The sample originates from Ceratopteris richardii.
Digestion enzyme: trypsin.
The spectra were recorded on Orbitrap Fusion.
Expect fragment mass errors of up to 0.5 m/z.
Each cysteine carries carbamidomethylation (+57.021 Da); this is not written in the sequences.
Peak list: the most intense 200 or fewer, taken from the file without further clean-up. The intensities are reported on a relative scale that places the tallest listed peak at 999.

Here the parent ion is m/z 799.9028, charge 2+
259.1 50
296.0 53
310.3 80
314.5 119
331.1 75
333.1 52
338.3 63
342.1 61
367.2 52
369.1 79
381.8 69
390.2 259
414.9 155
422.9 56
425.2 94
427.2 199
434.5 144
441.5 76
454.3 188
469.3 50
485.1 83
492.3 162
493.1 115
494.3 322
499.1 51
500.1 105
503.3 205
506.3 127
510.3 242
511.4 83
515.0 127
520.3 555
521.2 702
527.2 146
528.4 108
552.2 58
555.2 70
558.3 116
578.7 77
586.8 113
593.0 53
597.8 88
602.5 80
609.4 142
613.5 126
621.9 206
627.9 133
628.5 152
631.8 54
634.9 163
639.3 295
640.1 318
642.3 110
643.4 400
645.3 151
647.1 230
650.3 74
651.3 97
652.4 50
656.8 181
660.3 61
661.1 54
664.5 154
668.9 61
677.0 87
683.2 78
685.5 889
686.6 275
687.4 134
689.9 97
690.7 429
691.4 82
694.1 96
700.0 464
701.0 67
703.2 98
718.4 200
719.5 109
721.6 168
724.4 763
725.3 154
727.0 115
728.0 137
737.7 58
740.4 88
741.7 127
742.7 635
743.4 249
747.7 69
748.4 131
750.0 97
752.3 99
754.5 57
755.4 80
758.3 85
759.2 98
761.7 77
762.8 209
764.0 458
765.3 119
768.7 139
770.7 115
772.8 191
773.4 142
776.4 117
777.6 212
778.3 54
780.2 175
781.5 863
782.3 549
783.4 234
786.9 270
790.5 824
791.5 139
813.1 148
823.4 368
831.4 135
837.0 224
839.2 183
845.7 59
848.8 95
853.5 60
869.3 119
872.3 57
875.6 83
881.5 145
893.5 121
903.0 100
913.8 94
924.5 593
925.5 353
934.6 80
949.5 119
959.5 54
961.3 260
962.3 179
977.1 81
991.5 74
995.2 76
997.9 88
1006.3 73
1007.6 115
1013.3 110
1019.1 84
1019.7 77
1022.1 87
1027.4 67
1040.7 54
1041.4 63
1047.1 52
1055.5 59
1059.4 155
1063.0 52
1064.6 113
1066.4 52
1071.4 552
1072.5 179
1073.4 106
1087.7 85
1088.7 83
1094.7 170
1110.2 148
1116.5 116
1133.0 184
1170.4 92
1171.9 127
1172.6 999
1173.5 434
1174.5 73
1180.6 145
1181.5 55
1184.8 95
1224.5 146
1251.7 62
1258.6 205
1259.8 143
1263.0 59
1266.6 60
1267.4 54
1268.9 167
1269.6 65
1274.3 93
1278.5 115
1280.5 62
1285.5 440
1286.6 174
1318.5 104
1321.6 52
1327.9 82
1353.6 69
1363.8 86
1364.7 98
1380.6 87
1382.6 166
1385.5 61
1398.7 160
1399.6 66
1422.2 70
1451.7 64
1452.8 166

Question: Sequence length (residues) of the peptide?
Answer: Residue count: 14.

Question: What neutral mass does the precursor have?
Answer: It comes to 1597.791 Da, via (m/z − 1.00728) × 2.

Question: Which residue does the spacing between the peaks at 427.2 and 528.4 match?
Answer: Peak-to-peak difference 101.2; matches threonine (T), residue mass 101.0.

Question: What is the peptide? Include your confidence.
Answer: EAILTM[+15.9949]TVDDYLAK (0.99)

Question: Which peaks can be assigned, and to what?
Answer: y3 at 331.1, b4 at 427.2, y4 at 494.3, b5-H2O at 510.3, b5-H2O 13C at 511.4, b5 at 528.4, y5 at 609.4, y11^2 at 643.4, y12^2 at 700.0, y6 at 724.4, y6 13C at 725.3, b7 at 776.4, parent-H2O^2 at 790.5, y7 at 823.4, y8 at 924.5, y8 13C at 925.5, y9 at 1071.4, y9 13C at 1072.5, y10 at 1172.6, y10 13C at 1173.5, y11 at 1285.5, y11 13C at 1286.6, y12 at 1398.7, y12 13C at 1399.6, y13-H2O at 1451.7, b13 or y13-NH3 at 1452.8

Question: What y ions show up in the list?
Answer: y3, y4, y5, y6, y7, y8, y9, y10, y11 and y12.